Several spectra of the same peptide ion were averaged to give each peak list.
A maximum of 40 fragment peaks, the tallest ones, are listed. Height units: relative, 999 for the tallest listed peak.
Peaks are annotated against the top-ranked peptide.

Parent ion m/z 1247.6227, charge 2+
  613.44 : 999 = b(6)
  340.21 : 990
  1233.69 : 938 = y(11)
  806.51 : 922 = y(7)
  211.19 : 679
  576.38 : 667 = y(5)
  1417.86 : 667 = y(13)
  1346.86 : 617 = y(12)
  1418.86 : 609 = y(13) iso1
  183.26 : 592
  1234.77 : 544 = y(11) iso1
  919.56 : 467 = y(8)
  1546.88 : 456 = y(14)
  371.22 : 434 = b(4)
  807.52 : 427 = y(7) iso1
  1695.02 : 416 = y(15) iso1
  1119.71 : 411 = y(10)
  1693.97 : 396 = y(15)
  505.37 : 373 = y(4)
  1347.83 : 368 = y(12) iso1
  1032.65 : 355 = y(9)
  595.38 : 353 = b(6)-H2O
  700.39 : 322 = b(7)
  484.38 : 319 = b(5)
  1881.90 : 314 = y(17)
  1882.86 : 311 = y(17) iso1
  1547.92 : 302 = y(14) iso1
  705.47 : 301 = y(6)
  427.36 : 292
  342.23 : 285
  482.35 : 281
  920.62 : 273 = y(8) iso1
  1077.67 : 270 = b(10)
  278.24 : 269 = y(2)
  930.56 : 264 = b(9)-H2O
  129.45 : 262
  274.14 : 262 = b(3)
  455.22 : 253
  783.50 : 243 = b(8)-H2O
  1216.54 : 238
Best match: SADPLESTFEALNSLITEANLMK (high)
Molecular formula: C108H176N26O39S; Calculated mass: 2493.2309 Da; Share of listed intensity explained: 78%; Order not fixed by the main ion series: S1-D3, N20-L21, M22-K23

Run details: organism=Zea mays. The experiment used HCD for fragmentation. Fragment tolerance: 0.5 m/z.